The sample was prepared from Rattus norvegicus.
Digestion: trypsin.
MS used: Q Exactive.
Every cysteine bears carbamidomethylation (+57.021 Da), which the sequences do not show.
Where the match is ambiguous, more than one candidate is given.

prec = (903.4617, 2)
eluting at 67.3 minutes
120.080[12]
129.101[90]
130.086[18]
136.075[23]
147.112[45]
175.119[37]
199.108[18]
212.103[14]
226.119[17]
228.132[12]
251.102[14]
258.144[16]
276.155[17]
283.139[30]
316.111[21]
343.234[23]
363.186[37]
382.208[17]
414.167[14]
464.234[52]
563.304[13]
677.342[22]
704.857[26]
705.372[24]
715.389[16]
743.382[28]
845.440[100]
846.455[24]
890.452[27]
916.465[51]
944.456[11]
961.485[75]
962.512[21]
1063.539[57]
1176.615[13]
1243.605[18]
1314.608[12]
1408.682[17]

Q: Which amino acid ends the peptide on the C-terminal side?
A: Lysine (K)

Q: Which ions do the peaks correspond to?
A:
y(1): 147.11
y(2): 276.16
y(3): 363.19
y(4): 464.23
y(5): 563.30
y(6): 677.34
y(8): 845.44
y(9): 916.47
y(10): 1063.54
y(11): 1176.62
b(7): 743.38
b(8): 890.45
b(9): 961.49
b(12): 1243.61
y(1)-H2O: 129.10
y(1)-NH3: 130.09
y(2)-H2O: 258.14
b(9)-NH3: 944.46
a(7): 715.39
LGG internal: 228.13
PAN internal: 283.14
PANV internal: 382.21
immonium F: 120.08

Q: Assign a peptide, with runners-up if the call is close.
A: KLGGNCIFAPANVTSEK, near certain, 99%

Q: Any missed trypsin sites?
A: 1, on the C-terminal side of K1.